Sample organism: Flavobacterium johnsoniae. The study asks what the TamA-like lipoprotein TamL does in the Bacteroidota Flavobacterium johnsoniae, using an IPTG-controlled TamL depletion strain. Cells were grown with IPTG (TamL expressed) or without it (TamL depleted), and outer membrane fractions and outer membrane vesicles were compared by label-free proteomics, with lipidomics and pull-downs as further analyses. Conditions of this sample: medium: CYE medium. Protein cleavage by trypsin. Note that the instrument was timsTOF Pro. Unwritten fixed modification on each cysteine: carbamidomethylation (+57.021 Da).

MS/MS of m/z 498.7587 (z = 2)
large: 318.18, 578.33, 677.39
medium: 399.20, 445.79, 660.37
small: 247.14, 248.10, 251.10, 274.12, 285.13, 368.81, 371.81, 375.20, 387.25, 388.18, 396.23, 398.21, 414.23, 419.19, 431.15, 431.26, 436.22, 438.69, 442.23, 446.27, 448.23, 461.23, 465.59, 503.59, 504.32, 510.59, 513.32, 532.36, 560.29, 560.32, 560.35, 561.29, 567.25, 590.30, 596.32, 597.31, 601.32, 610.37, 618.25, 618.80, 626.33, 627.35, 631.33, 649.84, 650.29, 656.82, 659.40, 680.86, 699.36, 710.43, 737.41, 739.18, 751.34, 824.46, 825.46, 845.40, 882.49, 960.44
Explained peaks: {"318.18": "y3 +NGK", "431.26": "y4 +I", "578.33": "y5 +F", "677.39": "y6 +V", "824.46": "y7 +F", "419.19": "b4", "414.23": "y4-NH3", "660.37": "y6-NH3", "375.20": "int. FIN"}
Sequence: DGFVFINGK
Confidence: 99%
Mods: none; Molecular formula: C47H69N11O13; Monoisotopic mass: 995.5076 Da; Intensity explained: 51%; Bond coverage: 5 of 8; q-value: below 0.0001; Observed mass: 995.503 Da; Stretches of unproven order: D1-G2, N7-K9